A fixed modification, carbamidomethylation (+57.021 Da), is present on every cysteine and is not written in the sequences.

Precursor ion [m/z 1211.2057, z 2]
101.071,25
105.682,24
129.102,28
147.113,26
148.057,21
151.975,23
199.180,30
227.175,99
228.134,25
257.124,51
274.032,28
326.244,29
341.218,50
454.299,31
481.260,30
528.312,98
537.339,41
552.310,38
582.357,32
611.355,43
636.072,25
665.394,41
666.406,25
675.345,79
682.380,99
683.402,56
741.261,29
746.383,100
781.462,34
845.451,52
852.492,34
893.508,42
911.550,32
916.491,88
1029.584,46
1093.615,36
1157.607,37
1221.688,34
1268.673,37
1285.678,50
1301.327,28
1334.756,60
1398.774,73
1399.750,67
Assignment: ILVQQTLNILQQLAVAM[Oxidation]GPNIK
ID confidence: firm
Precursor error: +5.9 ppm
Share of listed intensity explained: 64%
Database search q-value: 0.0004
Source protein: Cytoskeleton-associated protein 5 (CKAP5, Q14008)
Location: 915-936
Taxon: Homo sapiens
Order taken from the database: L7-I9, G18-I21
Annotated peaks: 101.07: immonium Q, 129.10: y1-H2O, 147.11: y1, 199.18: a2, 227.18: b2, 228.13: int(VQ), 257.12: int(QQ), 326.24: b3, 341.22: int(LVQ), 454.30: b4, 528.31: y5, 582.36: b5, 665.39: b6-H2O, 675.35: y6, 683.40: b6, 746.38: y7, 845.45: y8, 852.49: y9-CH4SO, 893.51: b8-NH3, 916.49: y9, 1029.58: y10, 1221.69: y12-CH4SO, 1268.67: y12-NH3, 1285.68: y12, 1398.77: y13

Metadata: The sample is from Homo sapiens. Androgen-sensitive VCaP prostate cancer cells were stimulated with the synthetic androgen R1881 and treated with the AR antagonist darolutamide, and profiled by label-free proteomics at two time points. The study compares protein responses with transcript responses to androgen stimulation and AR inhibition. Conditions of this sample: strain: VCaP; material: prostate cancer cell line. Protein digestion was performed with trypsin. Recorded with HCD fragmentation (instrument: Q Exactive Plus).